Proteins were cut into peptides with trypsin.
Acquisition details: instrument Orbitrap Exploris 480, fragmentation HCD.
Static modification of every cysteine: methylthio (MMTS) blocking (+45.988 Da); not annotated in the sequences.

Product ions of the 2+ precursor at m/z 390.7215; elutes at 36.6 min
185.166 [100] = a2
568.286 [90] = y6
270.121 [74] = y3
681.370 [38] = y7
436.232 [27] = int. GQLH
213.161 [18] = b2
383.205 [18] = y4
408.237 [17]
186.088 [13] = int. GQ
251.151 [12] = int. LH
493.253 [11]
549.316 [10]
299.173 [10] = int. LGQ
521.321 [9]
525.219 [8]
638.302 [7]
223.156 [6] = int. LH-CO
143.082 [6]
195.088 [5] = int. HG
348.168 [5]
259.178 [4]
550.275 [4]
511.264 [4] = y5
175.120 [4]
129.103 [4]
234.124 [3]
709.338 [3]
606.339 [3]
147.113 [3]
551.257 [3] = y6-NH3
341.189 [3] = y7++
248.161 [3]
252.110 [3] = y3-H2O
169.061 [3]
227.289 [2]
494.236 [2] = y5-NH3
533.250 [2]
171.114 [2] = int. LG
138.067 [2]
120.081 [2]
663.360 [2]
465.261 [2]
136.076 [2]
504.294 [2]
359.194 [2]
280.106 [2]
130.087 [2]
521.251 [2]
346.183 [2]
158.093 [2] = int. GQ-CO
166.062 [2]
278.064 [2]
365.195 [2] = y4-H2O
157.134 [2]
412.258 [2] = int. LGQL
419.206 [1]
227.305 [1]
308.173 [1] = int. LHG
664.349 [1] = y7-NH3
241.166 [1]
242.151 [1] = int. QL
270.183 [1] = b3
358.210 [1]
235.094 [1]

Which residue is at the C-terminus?
The residue is glycine (G).

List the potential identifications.
VLGQLHGG 99%

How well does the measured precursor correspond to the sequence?
The theoretical value, m/z 390.7218, yields a relative error of -0.7 ppm.

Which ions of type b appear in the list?
b2 and b3.